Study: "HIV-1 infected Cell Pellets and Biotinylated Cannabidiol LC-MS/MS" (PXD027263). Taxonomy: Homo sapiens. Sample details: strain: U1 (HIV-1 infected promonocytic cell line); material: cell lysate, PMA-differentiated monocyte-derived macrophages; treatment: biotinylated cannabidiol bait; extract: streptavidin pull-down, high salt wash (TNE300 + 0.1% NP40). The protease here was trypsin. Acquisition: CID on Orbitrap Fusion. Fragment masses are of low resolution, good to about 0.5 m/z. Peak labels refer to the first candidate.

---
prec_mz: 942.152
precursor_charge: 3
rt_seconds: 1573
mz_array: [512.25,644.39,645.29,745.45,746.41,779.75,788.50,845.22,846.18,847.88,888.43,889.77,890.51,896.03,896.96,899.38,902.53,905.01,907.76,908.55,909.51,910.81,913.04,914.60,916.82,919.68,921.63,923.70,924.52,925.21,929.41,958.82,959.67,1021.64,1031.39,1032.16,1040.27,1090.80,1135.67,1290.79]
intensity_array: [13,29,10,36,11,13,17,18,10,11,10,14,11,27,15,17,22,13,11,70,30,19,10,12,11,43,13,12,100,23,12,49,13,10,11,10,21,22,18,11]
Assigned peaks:
m/z 644.39: y6
m/z 745.45: y7 +T
m/z 908.55: y8 +Y
m/z 1021.64: y9 +I
m/z 1135.67: y10 +N
m/z 1290.79: y22^2+
m/z 899.38: y23^3+ +N(+0.98)
m/z 902.53: b15^2+
m/z 958.82: b16^2+ +I
m/z 890.51: y8-H2O
m/z 645.29: y6 isotope
m/z 746.41: y7 isotope
m/z 909.51: y8 isotope
Peptide call: EN(+0.98)IPLKLSEDC(+57.02)LYLNIYTPADLTK
Probability correct: 75%